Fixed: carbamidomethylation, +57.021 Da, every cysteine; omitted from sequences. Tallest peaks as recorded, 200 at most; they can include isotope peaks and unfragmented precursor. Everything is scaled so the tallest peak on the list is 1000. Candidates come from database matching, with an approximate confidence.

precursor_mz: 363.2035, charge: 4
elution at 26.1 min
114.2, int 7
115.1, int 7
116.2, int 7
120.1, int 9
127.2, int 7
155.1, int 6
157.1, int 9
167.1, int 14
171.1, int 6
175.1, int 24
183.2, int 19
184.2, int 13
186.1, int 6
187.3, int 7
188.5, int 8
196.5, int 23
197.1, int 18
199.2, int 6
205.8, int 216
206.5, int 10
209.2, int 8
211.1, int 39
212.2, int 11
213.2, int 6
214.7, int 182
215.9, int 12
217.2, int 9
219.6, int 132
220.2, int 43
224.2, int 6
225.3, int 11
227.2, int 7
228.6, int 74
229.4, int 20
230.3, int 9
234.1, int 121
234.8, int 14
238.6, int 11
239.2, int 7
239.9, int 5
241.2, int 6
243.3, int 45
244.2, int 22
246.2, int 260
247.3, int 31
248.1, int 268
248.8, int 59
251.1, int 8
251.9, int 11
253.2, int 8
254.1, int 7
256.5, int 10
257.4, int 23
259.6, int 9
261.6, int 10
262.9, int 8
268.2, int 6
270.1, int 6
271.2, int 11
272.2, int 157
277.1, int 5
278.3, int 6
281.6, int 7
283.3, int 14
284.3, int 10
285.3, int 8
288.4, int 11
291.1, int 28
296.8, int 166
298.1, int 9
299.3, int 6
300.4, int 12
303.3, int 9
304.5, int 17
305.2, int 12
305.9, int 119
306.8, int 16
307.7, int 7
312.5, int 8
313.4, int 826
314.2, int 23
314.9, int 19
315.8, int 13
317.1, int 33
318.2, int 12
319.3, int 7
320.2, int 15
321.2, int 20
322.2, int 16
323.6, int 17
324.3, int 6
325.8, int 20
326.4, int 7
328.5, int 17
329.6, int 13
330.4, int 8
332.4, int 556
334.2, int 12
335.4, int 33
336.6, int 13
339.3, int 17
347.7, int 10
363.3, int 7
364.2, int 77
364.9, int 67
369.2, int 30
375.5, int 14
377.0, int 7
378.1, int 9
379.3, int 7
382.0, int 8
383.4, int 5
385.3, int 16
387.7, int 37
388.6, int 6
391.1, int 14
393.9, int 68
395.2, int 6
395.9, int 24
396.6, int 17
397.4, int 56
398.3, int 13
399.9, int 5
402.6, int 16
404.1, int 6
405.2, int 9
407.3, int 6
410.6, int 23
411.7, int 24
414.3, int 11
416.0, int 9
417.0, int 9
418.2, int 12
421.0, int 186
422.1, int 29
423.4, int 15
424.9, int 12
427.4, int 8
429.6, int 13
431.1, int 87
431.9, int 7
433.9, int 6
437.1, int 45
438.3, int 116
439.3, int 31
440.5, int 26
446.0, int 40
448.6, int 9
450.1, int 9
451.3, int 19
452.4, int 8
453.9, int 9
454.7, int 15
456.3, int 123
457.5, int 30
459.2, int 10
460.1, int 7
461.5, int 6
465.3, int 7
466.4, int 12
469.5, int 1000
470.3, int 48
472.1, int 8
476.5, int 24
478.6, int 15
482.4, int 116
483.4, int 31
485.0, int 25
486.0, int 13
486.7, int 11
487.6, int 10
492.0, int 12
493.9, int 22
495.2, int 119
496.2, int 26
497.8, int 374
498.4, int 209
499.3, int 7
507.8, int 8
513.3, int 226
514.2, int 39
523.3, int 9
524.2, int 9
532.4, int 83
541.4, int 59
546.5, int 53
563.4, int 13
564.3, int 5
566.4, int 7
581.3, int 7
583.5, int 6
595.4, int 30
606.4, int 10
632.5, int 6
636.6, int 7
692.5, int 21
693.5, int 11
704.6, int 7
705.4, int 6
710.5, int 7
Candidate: RDPSGPLPLRDAR
Confidence: 99%
Alternative assignments: none
PTMs: none
Calculated mass: 1448.7848 Da
Precursor error: +0.1 ppm
Share of listed intensity explained: 53%
Backbone bonds with an ion: 7 of 12
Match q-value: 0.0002
From protein: alpha-mannosidase (MAN2C1, A0A8D1EYP5)
Protein's organism: Sus scrofa
Precursor neutral mass: 1448.785 Da
Order taken from the database: R1-D2, L7-D11
Fragment ions:
175.1 y1
246.2 y2
272.2 b2
296.8 b6-H2O(2+)
305.9 b6(2+)
313.4 y8(3+)
332.4 y9(3+)
369.2 b3
421.0 y7(2+)
438.3 b4-H2O
439.3 b4-H2O iso1
456.3 b4
457.5 b4 iso1
469.5 y8(2+)
495.2 b5-H2O
497.8 y9(2+)
513.3 b5
514.2 b5 iso1
532.4 y10-H2O(2+)
541.4 y10(2+)

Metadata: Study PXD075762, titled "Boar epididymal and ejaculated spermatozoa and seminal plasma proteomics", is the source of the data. Biological source: Sus scrofa domesticus. Sample details: strain: Pietrain; material: ejaculated spermatozoa; health: mature fertile; fraction: gel band 3; extract: SDS extraction, SDS-PAGE in-gel tryptic digest. Protease for the digest: trypsin. Mass spectrometer: LTQ Orbitrap Velos. Fragmentation method: CID. The fragment scans are low resolution (about ±0.5 m/z).